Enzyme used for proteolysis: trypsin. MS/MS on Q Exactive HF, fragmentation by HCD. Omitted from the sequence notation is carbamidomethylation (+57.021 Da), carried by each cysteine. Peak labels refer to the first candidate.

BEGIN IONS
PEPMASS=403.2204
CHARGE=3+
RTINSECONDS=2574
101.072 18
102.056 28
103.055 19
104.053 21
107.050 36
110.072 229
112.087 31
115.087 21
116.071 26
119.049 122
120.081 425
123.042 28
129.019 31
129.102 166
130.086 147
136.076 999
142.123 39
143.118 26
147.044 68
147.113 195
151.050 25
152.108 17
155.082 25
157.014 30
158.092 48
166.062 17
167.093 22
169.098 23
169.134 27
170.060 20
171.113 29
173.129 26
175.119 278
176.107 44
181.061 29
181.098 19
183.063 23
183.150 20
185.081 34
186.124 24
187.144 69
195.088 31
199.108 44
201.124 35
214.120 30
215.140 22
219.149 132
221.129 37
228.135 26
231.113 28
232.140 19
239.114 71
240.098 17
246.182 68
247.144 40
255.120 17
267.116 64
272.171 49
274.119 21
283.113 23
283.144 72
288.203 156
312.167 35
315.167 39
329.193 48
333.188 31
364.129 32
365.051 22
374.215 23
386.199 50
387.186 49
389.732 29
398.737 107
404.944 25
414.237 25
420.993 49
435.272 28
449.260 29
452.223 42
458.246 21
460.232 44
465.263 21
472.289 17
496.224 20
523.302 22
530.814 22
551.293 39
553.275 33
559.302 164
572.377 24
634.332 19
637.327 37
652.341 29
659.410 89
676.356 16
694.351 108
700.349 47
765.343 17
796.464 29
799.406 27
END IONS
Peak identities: 110.072 is immonium H, 120.081 is immonium F, 129.102 is y1-H2O, 130.086 is y1-NH3, 136.076 is immonium Y, 147.113 is y1, 173.129 is y3(2+), 186.124 is int NV-CO, 201.124 is int SL, 214.120 is int NV, 228.135 is int LN, 239.114 is int TH, 246.182 is y2, 283.144 is a2, 315.167 is int SLN, 389.732 is y7-H2O(2+), 398.737 is y7(2+), 414.237 is int SLNV, 449.260 is y8(2+), 452.223 is int HSLN, 572.377 is y5, 659.410 is y6, 796.464 is y7
Candidate: YFTHSLNVVK, 99%
Molecular formula: C57H86N14O15
Error: -0.3 ppm
Backbone bonds with an ion: 7 of 9
Precursor neutral mass: 1206.639 Da
Residues the ladder does not order: Y1-F2, L6-N7